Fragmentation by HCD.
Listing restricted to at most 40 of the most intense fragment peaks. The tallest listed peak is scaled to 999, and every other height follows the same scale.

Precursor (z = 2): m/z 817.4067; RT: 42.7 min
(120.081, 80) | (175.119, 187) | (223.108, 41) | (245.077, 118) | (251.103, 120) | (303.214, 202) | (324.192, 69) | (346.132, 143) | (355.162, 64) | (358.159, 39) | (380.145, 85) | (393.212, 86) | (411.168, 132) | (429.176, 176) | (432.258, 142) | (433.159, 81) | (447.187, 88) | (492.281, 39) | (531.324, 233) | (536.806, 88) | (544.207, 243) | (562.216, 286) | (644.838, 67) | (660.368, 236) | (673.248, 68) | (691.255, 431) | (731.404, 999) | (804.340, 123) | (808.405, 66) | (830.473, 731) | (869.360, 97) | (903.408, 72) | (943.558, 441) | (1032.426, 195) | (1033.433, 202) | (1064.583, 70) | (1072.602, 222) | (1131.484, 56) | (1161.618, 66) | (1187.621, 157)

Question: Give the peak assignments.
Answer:
mz,ion
175.12,y1 +R
303.21,y2 +K
432.26,y3 +E
531.32,y4 +V
660.37,y5 +E
731.40,y6 +A
830.47,y7 +V
943.56,y8 +L
1072.60,y9 +E
536.81,y9^2
1187.62,y10 +D
644.84,y11^2 +T
447.19,b4
562.22,b5 +D
691.26,b6 +E
804.34,b7 +L
903.41,b8 +V
429.18,b4-H2O
544.21,b5-H2O
673.25,b6-H2O
808.41,precursor-H2O^2
245.08,DE internal
358.16,DEL internal
433.16,STDE internal
120.08,imm. F

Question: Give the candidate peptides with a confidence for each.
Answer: [-17.0265]-QFSTDELVAEVEKR
Confidence: 99%